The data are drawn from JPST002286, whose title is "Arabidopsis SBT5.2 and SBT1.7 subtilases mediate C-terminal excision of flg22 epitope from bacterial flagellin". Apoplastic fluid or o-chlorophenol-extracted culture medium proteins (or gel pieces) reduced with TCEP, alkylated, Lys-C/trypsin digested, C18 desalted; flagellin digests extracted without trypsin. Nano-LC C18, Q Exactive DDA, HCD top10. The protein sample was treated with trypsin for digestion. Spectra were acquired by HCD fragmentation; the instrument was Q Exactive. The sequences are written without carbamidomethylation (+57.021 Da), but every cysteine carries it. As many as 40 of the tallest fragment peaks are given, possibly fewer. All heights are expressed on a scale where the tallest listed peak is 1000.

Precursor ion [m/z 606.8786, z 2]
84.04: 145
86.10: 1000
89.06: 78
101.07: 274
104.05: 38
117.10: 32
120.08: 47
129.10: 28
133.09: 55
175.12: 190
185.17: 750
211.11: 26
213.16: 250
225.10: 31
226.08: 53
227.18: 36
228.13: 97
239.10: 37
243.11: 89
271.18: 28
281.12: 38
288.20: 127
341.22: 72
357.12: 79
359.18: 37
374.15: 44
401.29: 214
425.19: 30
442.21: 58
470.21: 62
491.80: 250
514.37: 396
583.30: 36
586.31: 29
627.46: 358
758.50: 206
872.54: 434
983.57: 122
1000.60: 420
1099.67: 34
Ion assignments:
y1 +R: 175.12
y2 +L: 288.20
y3 +L: 401.29
y4 +L: 514.37
y5 +I: 627.46
y6 +M: 758.50
y7 +N: 872.54
y8 +Q: 1000.60
y9 +V: 1099.67
b2 +IV: 213.16
b3 +Q: 341.22
b5 +NM: 586.31
y2-NH3: 271.18
y8-NH3: 983.57
a2: 185.17
internal IL: 227.18
internal VQ: 228.13
internal QN: 243.11
internal NMI: 359.18
internal QNM: 374.15
imm. Q-NH3: 84.04
imm. L/I: 86.10
imm. Q: 101.07
imm. M: 104.05
Peptide: IVQNMILLLR - 0.99
Chemical formula: C55H101N15O13S; Cleavages seen: 9 of 9; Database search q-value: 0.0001; Residues whose order the peaks leave open: none